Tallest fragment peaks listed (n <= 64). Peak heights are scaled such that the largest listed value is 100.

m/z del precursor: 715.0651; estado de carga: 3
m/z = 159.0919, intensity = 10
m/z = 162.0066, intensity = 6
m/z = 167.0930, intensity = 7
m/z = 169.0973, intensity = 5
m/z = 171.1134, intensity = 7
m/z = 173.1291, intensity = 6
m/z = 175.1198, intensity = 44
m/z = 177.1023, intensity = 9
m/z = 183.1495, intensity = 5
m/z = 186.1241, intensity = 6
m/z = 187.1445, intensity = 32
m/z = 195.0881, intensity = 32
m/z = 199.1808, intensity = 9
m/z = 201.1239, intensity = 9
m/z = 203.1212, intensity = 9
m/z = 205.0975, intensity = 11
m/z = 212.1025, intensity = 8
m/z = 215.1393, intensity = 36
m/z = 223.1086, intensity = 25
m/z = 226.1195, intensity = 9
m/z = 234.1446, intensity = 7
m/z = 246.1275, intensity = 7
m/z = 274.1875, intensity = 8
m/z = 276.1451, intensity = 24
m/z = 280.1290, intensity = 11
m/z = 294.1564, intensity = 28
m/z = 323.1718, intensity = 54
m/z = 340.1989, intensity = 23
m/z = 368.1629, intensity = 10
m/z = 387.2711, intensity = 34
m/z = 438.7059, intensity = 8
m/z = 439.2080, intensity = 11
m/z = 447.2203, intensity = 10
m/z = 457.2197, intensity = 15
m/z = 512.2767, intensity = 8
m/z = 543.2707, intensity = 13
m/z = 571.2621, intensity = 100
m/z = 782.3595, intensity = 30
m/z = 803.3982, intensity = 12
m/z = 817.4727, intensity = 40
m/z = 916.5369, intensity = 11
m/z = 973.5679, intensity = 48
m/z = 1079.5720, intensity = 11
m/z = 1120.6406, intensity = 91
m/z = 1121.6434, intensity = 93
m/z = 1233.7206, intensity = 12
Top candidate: HGVYNPNKIFGVTTLDIVR 99%
Modified residues: none | Molecular formula: C98H155N27O27 | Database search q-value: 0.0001 | From protein: Malate dehydrogenase, mitochondrial (Mdh2, P08249) | Position in protein: 158-176 | Neutral mass: 2142.173 Da | Residues whose order the peaks leave open: H1-G2, P6-N7, G11-V12, T13-D16
Fragment assignments: 175.1198 (y1); 274.1875 (y2); 387.2711 (y3); 817.4727 (y7); 973.5679 (y9); 1120.6406 (y10); 1233.7206 (y11); 195.0881 (b2); 294.1564 (b3); 457.2197 (b4); 571.2621 (b5); 782.3595 (b7); 512.2767 (b9^2); 276.1451 (b3-18); 439.2080 (b4-18); 447.2203 (b8-17^2); 167.0930 (a2); 543.2707 (a5); 173.1291 (internal VT-28); 177.1023 (internal FG-28); 187.1445 (internal TL-28); 201.1239 (internal VT); 205.0975 (internal FG); 212.1025 (internal NP); 215.1393 (internal TL); 340.1989 (internal PNK); 1121.6434 (y10 isotope)

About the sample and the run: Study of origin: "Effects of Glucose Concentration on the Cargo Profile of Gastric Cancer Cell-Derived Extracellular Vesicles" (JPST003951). The sample comes from Mus musculus. Experimental condition: strain: GAN-KP gastric cancer cells; material: extracellular vesicles from conditioned medium. Digestion of the proteins employed trypsin. The instrument in this experiment was Q Exactive.